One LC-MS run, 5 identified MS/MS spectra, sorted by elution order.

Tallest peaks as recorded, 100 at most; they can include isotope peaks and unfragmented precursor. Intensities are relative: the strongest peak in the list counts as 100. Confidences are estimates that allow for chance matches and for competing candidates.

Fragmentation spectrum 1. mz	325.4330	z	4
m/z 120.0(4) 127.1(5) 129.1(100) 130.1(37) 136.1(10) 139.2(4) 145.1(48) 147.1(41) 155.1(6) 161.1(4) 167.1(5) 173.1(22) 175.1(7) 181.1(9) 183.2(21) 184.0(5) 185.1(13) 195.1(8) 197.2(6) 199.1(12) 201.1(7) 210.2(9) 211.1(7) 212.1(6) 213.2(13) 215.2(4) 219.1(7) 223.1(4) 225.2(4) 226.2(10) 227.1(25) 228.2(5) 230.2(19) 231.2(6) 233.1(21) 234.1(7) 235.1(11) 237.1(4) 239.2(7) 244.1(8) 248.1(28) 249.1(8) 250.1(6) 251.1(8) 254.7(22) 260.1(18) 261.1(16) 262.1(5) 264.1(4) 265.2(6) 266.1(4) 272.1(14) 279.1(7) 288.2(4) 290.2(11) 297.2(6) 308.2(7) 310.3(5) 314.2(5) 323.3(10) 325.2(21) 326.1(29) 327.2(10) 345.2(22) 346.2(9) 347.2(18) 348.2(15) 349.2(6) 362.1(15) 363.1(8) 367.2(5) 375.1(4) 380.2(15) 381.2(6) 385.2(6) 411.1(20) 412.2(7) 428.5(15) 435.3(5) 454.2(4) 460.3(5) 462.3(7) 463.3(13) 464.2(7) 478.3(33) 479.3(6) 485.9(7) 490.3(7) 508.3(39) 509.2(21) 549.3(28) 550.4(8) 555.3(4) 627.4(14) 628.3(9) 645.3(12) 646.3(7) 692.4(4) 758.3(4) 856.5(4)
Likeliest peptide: VTKDPIHPYTK
Conf.: 99%
Organism: Homo sapiens | Residues the ladder does not order: V1-T2, K3-D4
Assigned peaks:
129.1 y1-H2O
147.1 y1
508.3 y4
248.1 y2
254.7 y4 2+
173.1 a2
411.1 y3
230.2 y2-H2O
428.5 y7 2+
380.2 y6 2+
645.3 y5
323.3 y5 2+
136.1 Y immonium
412.2 y3 isotope
201.1 b2
758.3 y6

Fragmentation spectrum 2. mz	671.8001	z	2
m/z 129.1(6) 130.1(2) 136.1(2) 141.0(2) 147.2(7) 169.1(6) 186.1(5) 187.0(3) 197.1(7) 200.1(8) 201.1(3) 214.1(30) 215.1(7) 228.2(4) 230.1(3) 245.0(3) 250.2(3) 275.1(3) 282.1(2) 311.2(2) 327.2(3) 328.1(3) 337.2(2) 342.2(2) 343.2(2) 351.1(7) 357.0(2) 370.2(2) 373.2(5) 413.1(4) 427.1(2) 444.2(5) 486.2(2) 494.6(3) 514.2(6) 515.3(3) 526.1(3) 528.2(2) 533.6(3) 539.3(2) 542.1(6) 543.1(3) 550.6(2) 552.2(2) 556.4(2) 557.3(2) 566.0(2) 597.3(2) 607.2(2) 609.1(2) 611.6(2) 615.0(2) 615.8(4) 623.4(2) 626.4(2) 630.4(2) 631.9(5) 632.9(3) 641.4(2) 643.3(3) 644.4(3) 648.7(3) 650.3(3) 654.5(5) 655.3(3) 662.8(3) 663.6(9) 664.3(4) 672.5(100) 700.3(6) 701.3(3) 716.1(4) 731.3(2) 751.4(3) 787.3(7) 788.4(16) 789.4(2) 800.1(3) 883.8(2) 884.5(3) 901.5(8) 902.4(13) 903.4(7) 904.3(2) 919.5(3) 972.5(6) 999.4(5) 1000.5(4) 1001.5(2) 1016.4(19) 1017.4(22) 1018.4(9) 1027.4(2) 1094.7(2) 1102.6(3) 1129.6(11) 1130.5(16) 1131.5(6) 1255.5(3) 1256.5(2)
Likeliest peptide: VNINDSGEYTCK
Conf.: 90%
Organism: Homo sapiens
Assigned peaks:
214.1 b2
1016.4 y9
902.4 y8
1129.6 y10
197.1 b2-NH3
787.3 y7
903.4 y8 isotope
351.1 y3
147.2 y1
129.1 y1-H2O
514.2 y4
186.1 a2
999.4 y9-NH3
1000.5 y9-NH3 isotope
250.2 y2
327.2 b3
662.8 parent-H2O 2+
528.2 a5
136.1 Y immonium
539.3 b5-NH3

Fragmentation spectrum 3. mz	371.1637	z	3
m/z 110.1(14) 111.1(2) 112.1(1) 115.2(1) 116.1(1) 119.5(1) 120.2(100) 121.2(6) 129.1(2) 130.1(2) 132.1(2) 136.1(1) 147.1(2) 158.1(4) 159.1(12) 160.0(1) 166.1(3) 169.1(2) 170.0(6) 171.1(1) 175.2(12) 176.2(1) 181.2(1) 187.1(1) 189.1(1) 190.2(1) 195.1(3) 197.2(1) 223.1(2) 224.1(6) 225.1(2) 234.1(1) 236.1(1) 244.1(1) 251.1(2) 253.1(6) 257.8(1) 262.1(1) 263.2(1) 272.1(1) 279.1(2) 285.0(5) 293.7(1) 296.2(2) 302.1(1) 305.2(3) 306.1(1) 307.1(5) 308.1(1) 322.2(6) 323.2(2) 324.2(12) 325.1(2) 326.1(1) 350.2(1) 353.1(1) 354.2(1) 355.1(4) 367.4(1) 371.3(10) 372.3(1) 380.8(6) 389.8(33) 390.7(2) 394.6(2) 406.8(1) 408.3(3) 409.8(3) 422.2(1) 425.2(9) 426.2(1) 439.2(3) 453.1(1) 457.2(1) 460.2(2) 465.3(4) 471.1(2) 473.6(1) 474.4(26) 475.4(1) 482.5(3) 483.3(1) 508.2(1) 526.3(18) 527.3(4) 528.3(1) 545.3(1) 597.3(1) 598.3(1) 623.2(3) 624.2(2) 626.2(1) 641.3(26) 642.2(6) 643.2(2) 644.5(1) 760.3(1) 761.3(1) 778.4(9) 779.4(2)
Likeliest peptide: FWHDTCFR
Conf.: 90%
Organism: Homo sapiens
Assigned peaks:
120.2 F immonium
389.8 y6 2+
641.3 y5
526.3 y4
110.1 H immonium
159.1 W immonium
175.2 y1
425.2 y3
778.4 y6
322.2 y2
642.2 y5 isotope
527.3 y4 isotope
158.1 y1-NH3
305.2 y2-NH3
623.2 y5-H2O
779.4 y6 isotope
426.2 y3 isotope

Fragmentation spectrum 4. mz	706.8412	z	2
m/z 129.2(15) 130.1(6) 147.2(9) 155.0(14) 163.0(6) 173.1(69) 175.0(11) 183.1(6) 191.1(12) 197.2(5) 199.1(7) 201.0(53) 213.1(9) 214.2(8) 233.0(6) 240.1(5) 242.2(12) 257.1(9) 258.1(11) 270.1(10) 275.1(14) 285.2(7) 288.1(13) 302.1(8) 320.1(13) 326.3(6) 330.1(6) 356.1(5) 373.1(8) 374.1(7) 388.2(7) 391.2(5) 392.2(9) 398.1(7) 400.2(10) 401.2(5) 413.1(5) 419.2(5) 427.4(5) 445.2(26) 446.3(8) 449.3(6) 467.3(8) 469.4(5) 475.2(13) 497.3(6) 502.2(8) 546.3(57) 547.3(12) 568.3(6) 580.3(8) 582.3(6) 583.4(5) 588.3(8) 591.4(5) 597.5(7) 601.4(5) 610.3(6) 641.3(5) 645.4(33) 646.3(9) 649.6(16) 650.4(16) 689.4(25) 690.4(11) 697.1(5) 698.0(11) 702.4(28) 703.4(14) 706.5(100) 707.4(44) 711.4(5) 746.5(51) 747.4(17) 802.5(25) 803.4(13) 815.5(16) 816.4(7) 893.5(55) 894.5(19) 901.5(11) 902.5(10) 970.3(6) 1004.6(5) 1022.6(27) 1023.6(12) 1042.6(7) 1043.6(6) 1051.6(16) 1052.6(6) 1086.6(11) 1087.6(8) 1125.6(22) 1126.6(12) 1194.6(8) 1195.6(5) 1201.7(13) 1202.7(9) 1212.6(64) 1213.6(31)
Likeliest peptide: AESCEFTVTGLQK
Conf.: 90%
Organism: Homo sapiens
Assigned peaks:
173.1 a2
1212.6 y11
546.3 y5
893.5 y8
201.0 b2
746.5 y7
645.4 y6
1213.6 y11 isotope
1022.6 y9
445.2 y4
1125.6 y10
894.5 y8 isotope
747.4 y7 isotope
275.1 y2
288.1 b3
547.3 y5 isotope
1126.6 y10 isotope
1023.6 y9 isotope
698.0 parent-H2O 2+
258.1 y2-NH3
270.1 b3-H2O
147.2 y1
646.3 y6 isotope
1194.6 y11-H2O
446.3 y4 isotope
502.2 b5-H2O
373.1 b4-H2O
388.2 y3
183.1 b2-H2O
1004.6 y9-H2O
391.2 b4
427.4 y4-H2O

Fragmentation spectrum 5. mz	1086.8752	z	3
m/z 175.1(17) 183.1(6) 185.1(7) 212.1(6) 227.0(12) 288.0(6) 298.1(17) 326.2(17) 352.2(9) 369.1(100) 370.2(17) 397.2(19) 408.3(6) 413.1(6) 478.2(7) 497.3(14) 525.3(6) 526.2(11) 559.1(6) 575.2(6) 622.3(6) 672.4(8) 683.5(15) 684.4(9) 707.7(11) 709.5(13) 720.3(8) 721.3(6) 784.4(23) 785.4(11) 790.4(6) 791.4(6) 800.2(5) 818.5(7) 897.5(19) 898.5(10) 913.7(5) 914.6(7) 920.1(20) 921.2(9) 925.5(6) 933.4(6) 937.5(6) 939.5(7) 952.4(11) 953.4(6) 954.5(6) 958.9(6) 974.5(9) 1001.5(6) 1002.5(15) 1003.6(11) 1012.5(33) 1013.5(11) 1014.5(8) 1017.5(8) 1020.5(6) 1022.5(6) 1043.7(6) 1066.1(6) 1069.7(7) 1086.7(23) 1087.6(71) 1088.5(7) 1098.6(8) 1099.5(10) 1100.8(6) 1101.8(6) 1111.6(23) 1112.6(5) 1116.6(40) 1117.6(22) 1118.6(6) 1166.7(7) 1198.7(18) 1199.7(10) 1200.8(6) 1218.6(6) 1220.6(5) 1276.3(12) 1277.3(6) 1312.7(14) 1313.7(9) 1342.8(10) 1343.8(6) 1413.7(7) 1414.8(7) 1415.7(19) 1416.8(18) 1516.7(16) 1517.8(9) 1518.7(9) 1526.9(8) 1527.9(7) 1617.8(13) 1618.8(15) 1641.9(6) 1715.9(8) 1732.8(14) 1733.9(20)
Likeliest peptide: DPIAKPSPPVNPEAIDTTCNSVDLTWQPPR
Conf.: 90%
Organism: Homo sapiens
Assigned peaks:
369.1 y3
1116.6 b11
1012.5 y8
1111.6 y9
784.4 y6
1117.6 b11 isotope
897.5 y7
1415.7 y12
397.2 b4
1416.8 y12 isotope
1198.7 y10
326.2 b3
175.1 y1
370.2 y3 isotope
298.1 a3
1516.7 y13
683.5 y5
1618.8 y14 isotope
1002.5 b10
1732.8 y15
497.3 y4
1312.7 y11
709.5 b7
1617.8 y14
1013.5 y8 isotope
1003.6 b10 isotope
707.7 b14 2+
785.4 y6 isotope
898.5 y7 isotope
1342.8 b13
1199.7 y10 isotope
1099.5 b11-NH3
1313.7 y11 isotope
684.4 y5 isotope
1517.8 y13 isotope
352.2 y3-NH3
1526.9 b15
1098.6 b11-H2O
1527.9 b15 isotope
1414.8 b14 isotope
1413.7 b14
1641.9 b16
622.3 b6
1343.8 b13 isotope
958.9 y17 2+
525.3 b5
1112.6 y9 isotope

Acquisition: Sample organism: Homo sapiens. Sample conditions: material: skeletal muscle biopsy; clinical group: healthy (no neuromuscular disorder); extract: whole tissue protein lysate, tryptic digest. The digest was prepared with trypsin. MS2 spectra: HCD, acquired on Orbitrap Fusion Lumos. Fragment tolerance: 0.5 m/z.